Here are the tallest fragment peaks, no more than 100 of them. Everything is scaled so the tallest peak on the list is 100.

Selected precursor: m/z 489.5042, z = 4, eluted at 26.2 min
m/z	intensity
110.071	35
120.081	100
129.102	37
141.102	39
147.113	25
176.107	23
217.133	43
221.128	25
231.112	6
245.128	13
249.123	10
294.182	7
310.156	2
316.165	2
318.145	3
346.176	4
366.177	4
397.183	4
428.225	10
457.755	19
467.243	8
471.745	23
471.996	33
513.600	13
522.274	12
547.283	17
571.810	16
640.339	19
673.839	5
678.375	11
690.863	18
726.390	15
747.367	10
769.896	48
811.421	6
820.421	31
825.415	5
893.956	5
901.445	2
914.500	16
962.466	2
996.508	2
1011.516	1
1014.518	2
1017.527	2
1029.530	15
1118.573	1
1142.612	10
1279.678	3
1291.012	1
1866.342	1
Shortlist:
#1 APFTSATHLDHVRPMFK (confidence 99%)
Formula: C89H135N25O23S
Calculated monoisotopic mass: 1953.9883 Da
Precursor mass error: -0.3 ppm
Matched intensity: 88%
Backbone bonds with an ion: 13 of 16
Protein: Brefeldin A-inhibited guanine nucleotide-exchange protein 2 (ARFGEF2, Q9Y6D5)
Residues: 879-895
Peaks accounted for:
110.071 imm. H
120.081 imm. F
129.102 y1-H2O
141.102 a2
147.113 y1
217.133 internal PF-CO
221.128 internal FT-CO
231.112 internal FT-H2O
245.128 internal PF
249.123 internal FT
294.182 y2
316.165 b3
346.176 internal PFT
366.177 internal HLD
397.183 internal SATH
457.755 y7^2
471.745 y16^4
471.996 y16^4 iso1
513.600 y13^3
522.274 y4
547.283 y14^3
571.810 y9^2
640.339 y10^2
678.375 y5
690.863 y11^2
769.896 y13^2
811.421 y14-H2O^2
820.421 y14^2
893.956 y15^2
914.500 y7
1011.516 y8-H2O
1029.530 y8
1142.612 y9
1279.678 y10

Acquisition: Taxon: Homo sapiens. Protease used: trypsin. The peptide ions were fragmented by HCD.